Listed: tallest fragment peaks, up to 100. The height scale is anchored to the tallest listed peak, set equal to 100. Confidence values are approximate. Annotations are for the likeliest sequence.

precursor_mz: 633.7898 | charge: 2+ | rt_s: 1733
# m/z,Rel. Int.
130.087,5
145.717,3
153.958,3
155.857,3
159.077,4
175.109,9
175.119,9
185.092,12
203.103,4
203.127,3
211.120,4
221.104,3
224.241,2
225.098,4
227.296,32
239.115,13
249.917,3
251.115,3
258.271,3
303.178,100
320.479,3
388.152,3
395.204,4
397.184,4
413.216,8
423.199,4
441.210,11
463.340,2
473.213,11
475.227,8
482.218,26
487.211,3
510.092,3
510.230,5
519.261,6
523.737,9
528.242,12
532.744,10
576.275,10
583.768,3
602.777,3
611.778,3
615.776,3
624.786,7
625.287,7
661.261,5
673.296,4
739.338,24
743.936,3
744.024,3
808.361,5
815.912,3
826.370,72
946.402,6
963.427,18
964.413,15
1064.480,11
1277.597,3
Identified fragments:
mz,ion
175.119,y1 +R
303.178,y2 +Q
475.227,y4 +GD
576.275,y5 +T
739.338,y6 +Y
826.370,y7 +S
963.427,y8 +H
482.218,y8^2+
1064.480,y9 +T
532.744,y9^2+
203.103,b2 +TT
441.210,b4 +TH
528.242,b5 +S
808.361,y7-18
473.213,y8-18^2+
523.737,y9-18^2+
185.092,b2-18
423.199,b4-18
510.230,b5-18
673.296,b6-18
175.109,a2
413.216,a4
624.786,p-18^2+
159.077,internal TG
211.120,internal TH-28
221.104,internal TH-18
225.098,internal HS
239.115,internal TH
625.287,p-18^2+ isotope
Best match: TTTHSYTGDQR [99%]
PTMs: none | Calculated mass: 1265.5636 Da | Mass error: +1.1 ppm | Explained intensity: 75% | Bond coverage: 8 of 10 | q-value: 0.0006 | Neutral mass: 1265.565 Da

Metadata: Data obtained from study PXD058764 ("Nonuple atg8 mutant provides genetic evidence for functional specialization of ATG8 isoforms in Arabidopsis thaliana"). Biological source: Arabidopsis thaliana. Experimental condition: strain: Col-0; material: seedlings, 7-day-old; extract: streptavidin pull-down of biotinylated proteins, on-bead trypsin digest. Digestion: trypsin. MS instrument: Orbitrap Exploris 480 | fragmentation: HCD.